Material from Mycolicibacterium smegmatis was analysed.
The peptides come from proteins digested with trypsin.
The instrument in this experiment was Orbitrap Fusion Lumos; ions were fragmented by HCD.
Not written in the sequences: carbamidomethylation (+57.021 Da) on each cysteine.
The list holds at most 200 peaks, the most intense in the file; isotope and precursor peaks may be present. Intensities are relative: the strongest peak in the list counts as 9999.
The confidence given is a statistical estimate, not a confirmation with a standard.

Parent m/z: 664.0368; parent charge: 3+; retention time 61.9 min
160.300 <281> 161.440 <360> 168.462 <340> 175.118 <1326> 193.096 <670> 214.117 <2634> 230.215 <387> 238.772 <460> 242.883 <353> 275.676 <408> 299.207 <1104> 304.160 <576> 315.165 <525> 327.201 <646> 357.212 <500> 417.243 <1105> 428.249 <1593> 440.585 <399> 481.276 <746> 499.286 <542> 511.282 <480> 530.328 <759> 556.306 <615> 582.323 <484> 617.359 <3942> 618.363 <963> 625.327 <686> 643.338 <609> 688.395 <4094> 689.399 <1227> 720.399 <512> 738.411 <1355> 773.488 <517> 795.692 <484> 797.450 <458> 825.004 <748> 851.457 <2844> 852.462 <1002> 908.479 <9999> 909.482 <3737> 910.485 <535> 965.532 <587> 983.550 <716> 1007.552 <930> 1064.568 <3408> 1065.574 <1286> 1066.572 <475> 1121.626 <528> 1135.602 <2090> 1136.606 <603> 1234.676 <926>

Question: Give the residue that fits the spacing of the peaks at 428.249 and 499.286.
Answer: The separation is 71.037, consistent with alanine (A) at residue mass 71.037.

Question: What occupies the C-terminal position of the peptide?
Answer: Residue: arginine (R).

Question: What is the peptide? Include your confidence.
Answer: AAAITAGSLVAGVGYASLIER
Confidence: firm
Also possible: none close

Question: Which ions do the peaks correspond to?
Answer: 908.479 y8, 688.395 y6, 617.359 y5, 909.482 y8 13C, 1064.568 y10, 851.457 y7, 214.117 b3, 1135.602 y11, 428.249 b5, 738.411 b9-18, 175.118 y1, 1065.574 y10 13C, 689.399 y6 13C, 417.243 y3, 299.207 a4, 852.462 y7 13C, 618.363 y5 13C, 1007.552 y9, 1234.676 y12, 530.328 y4, 481.276 b6-18, 983.550 b12, 625.327 b8-18, 327.201 b4, 556.306 b7, 643.338 b8, 1136.606 y11 13C, 965.532 b12-18, 304.160 y2, 499.286 b6, 910.485 y8 13C2, 1121.626 b14-18, 357.212 internal-AAIT, 1066.572 y10 13C2

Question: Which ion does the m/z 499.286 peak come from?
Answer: m/z 499.286 is b6: the first 6 residues (AAAITA), charge 1+.

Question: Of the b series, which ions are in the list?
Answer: b3, b4, b5, b6, b7, b8 and b12.

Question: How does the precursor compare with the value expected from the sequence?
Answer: m/z calculated: 664.0371. Resulting error: -0.5 ppm.